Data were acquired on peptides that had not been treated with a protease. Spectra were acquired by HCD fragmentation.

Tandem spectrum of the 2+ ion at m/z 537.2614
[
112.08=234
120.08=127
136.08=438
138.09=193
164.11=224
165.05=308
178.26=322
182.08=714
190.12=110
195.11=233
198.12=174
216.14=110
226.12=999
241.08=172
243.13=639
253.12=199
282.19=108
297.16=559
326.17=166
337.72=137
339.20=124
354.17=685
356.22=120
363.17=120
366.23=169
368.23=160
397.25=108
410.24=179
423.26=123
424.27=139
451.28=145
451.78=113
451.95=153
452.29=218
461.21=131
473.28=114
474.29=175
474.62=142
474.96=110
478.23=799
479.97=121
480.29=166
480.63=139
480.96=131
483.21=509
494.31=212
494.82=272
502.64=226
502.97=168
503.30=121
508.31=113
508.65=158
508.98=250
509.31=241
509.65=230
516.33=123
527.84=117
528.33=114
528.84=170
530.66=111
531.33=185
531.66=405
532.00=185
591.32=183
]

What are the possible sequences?
(-17.03)-QELEIPQAY
ID confidence: 99%

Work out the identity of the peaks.
- 182.08: y1
- 253.12: y2
- 478.23: y4
- 591.32: y5
- 241.08: b2
- 354.17: b3
- 483.21: b4
- 363.17: y3-H2O
- 461.21: y4-NH3
- 326.17: a3
- 297.16: int. PQA
- 339.20: int. IPQ
- 136.08: imm. Y